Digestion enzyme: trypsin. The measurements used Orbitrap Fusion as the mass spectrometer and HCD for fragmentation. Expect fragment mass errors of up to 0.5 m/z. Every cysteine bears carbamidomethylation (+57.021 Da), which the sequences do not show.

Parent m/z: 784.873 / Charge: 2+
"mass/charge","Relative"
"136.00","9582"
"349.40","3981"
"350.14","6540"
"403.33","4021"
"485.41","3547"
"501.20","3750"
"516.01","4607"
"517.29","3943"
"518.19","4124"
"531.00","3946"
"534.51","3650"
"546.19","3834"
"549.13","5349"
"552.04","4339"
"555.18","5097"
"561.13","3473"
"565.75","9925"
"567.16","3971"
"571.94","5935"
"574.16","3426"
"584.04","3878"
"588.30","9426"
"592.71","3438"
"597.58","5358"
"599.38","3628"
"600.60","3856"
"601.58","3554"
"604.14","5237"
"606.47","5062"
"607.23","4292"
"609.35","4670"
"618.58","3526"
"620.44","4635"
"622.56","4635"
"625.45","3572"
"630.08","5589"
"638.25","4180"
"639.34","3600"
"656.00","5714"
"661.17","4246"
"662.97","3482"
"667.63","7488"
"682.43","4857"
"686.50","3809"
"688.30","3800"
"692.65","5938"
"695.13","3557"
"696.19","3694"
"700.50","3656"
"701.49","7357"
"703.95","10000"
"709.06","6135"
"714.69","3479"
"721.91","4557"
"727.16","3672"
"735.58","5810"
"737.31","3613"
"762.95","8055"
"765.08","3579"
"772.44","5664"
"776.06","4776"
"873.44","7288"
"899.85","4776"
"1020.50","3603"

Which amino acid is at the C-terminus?
K (lysine).

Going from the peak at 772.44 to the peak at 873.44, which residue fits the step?
That is a gap of 101.00, so it matches threonine (T) (residue mass 101.05).

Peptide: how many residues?
Length: 15 residues.

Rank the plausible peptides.
ADYAQM[Oxidation]TALANQGAK (almost certain)

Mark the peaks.
imm(Y) = 136.00; b3 = 350.14; y4 = 403.33; y5 = 517.29; y6 = 588.30; b6 = 696.19; y7 = 701.49; y8 = 772.44; p-H2O++ = 776.06; y9 = 873.44; y10 = 1020.50

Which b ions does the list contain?
b3 and b6.

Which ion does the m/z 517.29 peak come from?
m/z 517.29 is labelled y5, which refers to the last 5 residues (NQGAK), charge 1+.

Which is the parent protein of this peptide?
M2 family metallopeptidase (N4G62_06125, A0ABU5LNV3, Sphingomonas sanguinis), residues 191 to 205.